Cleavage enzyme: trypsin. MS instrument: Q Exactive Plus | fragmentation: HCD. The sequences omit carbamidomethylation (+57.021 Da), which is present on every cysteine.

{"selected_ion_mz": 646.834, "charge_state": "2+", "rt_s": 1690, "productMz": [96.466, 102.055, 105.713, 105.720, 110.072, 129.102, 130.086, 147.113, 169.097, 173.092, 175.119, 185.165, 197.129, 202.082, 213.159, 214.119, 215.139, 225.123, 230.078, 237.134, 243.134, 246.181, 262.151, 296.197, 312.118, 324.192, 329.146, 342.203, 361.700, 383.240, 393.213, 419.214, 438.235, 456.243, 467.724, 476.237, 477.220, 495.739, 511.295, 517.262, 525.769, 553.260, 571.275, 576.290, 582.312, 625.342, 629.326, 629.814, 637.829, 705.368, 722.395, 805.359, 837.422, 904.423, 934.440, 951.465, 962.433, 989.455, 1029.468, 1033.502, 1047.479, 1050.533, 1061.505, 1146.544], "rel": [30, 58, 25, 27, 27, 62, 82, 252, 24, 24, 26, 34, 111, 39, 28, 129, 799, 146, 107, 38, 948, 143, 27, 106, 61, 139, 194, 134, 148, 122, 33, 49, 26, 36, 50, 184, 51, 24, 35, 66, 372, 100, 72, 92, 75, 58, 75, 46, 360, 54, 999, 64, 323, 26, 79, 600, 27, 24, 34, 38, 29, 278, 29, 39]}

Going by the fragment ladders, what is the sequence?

The precursor m/z of 646.834 at charge 2+ translates to a neutral mass of 1291.653 Da.

y series, read from the C-terminus, beginning at water plus a proton (19.018):
y1 147.113: +128.095 = K
y2 246.181: +99.068 = V
y3 383.240: +137.059 = H
y4 511.295: +128.055 = Q
y5 625.342: +114.047 = N
y6 722.395: +97.053 = P
y7 837.422: +115.027 = D
y8 951.465: +114.043 = N
y9 1050.533: +99.068 = V
From the last y ion to the whole peptide (MH+): 242.13 = possibly E + L/I, or K + N (order not shown)

The b-ion series, read from the N-terminus, with a start of 1.007 (one proton):
b2 243.134: +242.127 = possibly E + L/I, or K + N (order not shown)
b3 342.203: +99.069 = V
b4 456.243: +114.040 = N
b5 571.275: +115.032 = D
b ion 1047.479: +476.204 = residues not identified by this step
b ion 1146.544: +99.065 = V
From the final b ion to the whole peptide (MH+ minus water): 128.11 = K

Partial sequence: [gap 242.127]VNDPNQHVK.

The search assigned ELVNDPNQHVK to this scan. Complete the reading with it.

The gap of 242.127 is EL, calculated 242.127.
Whole peptide: calculated 1291.652 Da, measured 1291.653.

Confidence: 99%
Peak annotations:
m/z 102.055: a1
m/z 110.072: imm H
m/z 129.102: y1-H2O
m/z 130.086: y1-NH3
m/z 147.113: y1
m/z 185.165: internal LV-CO
m/z 202.082: internal ND-CO
m/z 213.159: internal LV
m/z 214.119: internal VN
m/z 215.139: a2
m/z 225.123: b2-H2O
m/z 230.078: internal ND
m/z 237.134: internal HV
m/z 243.134: b2
m/z 246.181: y2
m/z 324.192: b3-H2O
m/z 329.146: internal VND
m/z 342.203: b3
m/z 361.700: y6 2+
m/z 383.240: y3
m/z 419.214: y7 2+
m/z 438.235: b4-H2O
m/z 456.243: b4
m/z 467.724: y8-NH3 2+
m/z 476.237: y8 2+
m/z 477.220: internal PNQH
m/z 511.295: y4
m/z 517.262: y9-NH3 2+
m/z 525.769: y9 2+
m/z 553.260: b5-H2O
m/z 571.275: b5
m/z 576.290: internal PNQHV
m/z 582.312: y10 2+
m/z 625.342: y5
m/z 637.829: prec-H2O 2+
m/z 705.368: y6-NH3
m/z 722.395: y6
m/z 837.422: y7
m/z 934.440: y8-NH3
m/z 951.465: y8
m/z 1029.468: b9-H2O
m/z 1033.502: y9-NH3
m/z 1047.479: b9
m/z 1050.533: y9
m/z 1146.544: b10